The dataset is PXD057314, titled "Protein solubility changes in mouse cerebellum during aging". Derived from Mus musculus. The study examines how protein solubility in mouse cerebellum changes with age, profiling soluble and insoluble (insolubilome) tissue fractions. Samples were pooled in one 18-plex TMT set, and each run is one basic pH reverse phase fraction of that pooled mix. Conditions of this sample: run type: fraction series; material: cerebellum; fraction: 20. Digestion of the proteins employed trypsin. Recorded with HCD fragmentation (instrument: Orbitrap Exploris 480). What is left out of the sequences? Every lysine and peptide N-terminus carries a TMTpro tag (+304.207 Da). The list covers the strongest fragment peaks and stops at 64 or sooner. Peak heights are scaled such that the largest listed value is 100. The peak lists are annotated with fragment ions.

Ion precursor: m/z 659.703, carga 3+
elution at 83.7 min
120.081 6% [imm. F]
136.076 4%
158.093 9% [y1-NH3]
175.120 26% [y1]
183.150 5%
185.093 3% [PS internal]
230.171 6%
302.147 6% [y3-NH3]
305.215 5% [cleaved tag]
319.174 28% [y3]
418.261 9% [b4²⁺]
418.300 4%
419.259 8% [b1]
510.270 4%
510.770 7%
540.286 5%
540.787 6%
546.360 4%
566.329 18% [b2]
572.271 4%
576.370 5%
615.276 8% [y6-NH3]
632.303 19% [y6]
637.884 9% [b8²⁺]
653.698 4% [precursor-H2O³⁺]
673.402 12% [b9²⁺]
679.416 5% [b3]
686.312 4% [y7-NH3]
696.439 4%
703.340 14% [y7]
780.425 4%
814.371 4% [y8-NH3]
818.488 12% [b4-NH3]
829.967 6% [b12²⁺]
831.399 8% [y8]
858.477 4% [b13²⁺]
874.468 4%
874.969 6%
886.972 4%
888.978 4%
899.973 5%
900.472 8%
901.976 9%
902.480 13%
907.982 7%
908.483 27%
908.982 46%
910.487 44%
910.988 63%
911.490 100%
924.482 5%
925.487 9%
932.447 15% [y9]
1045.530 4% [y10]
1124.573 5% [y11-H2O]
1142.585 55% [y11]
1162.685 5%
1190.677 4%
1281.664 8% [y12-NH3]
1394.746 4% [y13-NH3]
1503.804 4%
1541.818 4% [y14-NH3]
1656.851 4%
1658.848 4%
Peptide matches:
1) NFLRPLTQAPSEGSR (confident, 99%)
Calculated mass: 1976.0764 Da
Cleavages seen: 12 of 14
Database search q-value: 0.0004
Protein match: DENN domain-containing protein 4B (Dennd4b, Q3U1Y4)
Position in protein: 583-597
Taxon: Mus musculus
Neutral mass: 1976.087 Da
Stretches of unproven order: P10-E12